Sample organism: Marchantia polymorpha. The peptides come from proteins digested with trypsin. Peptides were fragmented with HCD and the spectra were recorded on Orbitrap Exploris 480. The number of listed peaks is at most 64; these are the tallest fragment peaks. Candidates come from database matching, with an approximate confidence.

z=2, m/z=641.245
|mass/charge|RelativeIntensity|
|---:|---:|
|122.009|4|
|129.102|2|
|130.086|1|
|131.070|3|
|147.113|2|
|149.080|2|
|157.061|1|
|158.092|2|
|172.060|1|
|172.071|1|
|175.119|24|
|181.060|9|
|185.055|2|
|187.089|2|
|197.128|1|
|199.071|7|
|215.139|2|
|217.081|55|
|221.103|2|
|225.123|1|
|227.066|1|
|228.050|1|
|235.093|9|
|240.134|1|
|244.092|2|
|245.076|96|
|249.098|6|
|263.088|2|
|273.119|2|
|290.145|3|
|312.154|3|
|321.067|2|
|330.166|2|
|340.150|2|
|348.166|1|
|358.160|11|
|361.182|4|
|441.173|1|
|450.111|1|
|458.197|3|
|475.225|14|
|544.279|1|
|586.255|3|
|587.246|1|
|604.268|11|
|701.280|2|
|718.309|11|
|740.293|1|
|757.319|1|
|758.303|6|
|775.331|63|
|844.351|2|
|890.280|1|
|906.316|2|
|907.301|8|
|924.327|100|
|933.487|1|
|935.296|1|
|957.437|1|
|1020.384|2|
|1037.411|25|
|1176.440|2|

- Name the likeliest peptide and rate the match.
  DELC[Methylthio]GNENADR
Assignment confidence: 99%

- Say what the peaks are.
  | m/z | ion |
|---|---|
| 924.327 | y(8) |
| 245.076 | b(2) |
| 775.331 | y(7) |
| 217.081 | a(2) |
| 1037.411 | y(9) |
| 175.119 | y(1) |
| 475.225 | y(4) |
| 718.309 | y(6) |
| 358.160 | b(3) |
| 604.268 | y(5) |
| 235.093 | LC[Methylthio]-CO internal |
| 907.301 | y(8)-NH3 |
| 758.303 | y(7)-NH3 |
| 361.182 | y(3) |
| 586.255 | y(5)-H2O |
| 290.145 | y(2) |
| 458.197 | y(4)-NH3 |
| 263.088 | LC[Methylthio] internal |
| 906.316 | y(8)-H2O |
| 701.280 | y(6)-NH3 |
| 340.150 | b(3)-H2O |
| 330.166 | a(3) |
| 273.119 | y(2)-NH3 |
| 321.067 | C[Methylthio]GN internal |
| 244.092 | NE internal |
| 158.092 | y(1)-NH3 |
| 1020.384 | y(9)-NH3 |
| 450.111 | C[Methylthio]GNE internal |
| 757.319 | y(7)-H2O |
| 172.071 | GN internal |
| 587.246 | y(5)-NH3 |
| 227.066 | b(2)-H2O |

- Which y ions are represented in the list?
  y1, y2, y3, y4, y5, y6, y7, y8 and y9.

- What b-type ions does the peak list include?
  b2 and b3.